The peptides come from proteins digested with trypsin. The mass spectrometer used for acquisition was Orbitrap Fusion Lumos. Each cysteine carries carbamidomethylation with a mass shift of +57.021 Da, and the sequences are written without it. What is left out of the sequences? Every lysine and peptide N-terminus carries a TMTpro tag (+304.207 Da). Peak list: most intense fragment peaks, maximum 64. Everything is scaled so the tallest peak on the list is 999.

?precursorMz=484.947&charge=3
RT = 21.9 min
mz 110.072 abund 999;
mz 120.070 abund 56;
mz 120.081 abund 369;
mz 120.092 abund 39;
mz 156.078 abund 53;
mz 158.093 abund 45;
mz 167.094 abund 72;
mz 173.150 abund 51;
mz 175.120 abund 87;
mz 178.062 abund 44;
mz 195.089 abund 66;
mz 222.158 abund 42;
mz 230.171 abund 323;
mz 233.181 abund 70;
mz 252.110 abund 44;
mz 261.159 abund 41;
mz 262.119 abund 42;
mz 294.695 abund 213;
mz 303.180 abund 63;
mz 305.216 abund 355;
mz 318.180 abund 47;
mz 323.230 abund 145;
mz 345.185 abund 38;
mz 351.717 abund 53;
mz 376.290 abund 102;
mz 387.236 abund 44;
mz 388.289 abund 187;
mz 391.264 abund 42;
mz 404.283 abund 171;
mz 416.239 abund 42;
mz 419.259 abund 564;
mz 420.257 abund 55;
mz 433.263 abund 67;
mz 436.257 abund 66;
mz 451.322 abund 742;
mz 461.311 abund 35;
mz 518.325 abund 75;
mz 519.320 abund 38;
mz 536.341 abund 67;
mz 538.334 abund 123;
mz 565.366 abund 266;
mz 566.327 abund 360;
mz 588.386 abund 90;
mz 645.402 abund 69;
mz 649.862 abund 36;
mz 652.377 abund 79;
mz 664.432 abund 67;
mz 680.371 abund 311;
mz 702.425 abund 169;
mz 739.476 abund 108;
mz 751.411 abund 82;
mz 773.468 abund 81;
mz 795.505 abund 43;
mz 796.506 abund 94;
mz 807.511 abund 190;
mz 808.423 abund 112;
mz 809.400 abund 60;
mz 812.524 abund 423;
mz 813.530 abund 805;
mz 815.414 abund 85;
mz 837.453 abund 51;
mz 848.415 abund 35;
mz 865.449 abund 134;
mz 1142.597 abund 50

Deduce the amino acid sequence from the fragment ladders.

Precursor m/z 484.947 at 3+ works out to 1451.819 Da neutral mass.

y-ion series, C-terminus onward, starting at 19.018 (water plus a proton):
y1 451.322: +432.304 = K(+304.21)
y2 588.386: +137.064 = H
y3 645.402: +57.016 = G
y4 702.425: +57.023 = G
y5 773.468: +71.043 = A
Step from the last y ion to MH+: 679.36 = an unread stretch

b-ion series, N-terminus onward, starting at 1.007 (a proton):
b1 419.259: +418.252 = N with the terminal +304.21
b2 566.327: +147.068 = F
b3 680.371: +114.044 = N
b4 751.411: +71.040 = A
b5 808.423: +57.012 = G
b6 865.449: +57.026 = G
MH+ minus water minus the last b ion: 569.37 = a gap that could be H + K(+304.21)

The matched peptide is NFNAGGHK, calculated mass 1451.813 Da.

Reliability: 0.99
Labelled peaks:
ion	m/z
Imm-H	110.07
Imm-F	120.08
internal-GH-CO	167.09
internal-GH	195.09
internal-GGH	252.11
internal-FN	262.12
y2 2+	294.70
tag ion	305.22
y4 2+	351.72
y5 2+	387.24
a1	391.26
b1	419.26
y1	451.32
a2	538.33
b2	566.33
y2	588.39
y3	645.40
a3	652.38
b3	680.37
y4	702.43
b4	751.41
y5	773.47
b5	808.42
a6	837.45
b6	865.45